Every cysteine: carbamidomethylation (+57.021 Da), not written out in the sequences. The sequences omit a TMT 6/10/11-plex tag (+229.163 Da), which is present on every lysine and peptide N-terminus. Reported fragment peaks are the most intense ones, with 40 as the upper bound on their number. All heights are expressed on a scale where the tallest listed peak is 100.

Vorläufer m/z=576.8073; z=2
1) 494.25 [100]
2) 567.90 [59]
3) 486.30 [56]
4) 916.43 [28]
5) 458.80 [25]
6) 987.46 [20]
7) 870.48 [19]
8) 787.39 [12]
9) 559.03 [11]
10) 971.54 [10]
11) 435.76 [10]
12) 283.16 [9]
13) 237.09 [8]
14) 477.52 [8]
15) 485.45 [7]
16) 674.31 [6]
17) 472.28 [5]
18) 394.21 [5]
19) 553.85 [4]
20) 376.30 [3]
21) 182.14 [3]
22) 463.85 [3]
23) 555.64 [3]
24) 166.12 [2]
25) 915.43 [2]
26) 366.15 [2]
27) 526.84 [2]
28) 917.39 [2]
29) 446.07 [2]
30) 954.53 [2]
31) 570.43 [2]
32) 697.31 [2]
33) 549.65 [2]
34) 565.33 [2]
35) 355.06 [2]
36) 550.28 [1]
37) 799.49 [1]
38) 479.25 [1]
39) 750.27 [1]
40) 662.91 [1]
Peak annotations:
567.90 precursor-H2O²⁺
870.48 b6
971.54 b7
283.16 y2
182.14 y1
799.49 b5
Possible identities:
1. IINDNATY - 85%
Elemental formula: C48[13C]4H82N11[15N]O17; Monoisotopic mass: 1151.6025 Da; Precursor error: -2.2 ppm; Explained intensity: 23%; Measured neutral mass: 1151.600 Da; Peptide ends: one end was not made by the enzyme; Order taken from the database: I1-N5

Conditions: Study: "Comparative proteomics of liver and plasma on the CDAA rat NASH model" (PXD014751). The sample material stems from Rattus norvegicus. The sample: strain: Han Wistar (RjHan:WI); time: 12 weeks on diet; diet: CDAA and CSAA animals mixed in one TMT plex. The digest was prepared with trypsin. Spectra from Orbitrap Fusion Lumos, fragmentation method CID. Expect fragment mass errors of up to 0.5 m/z.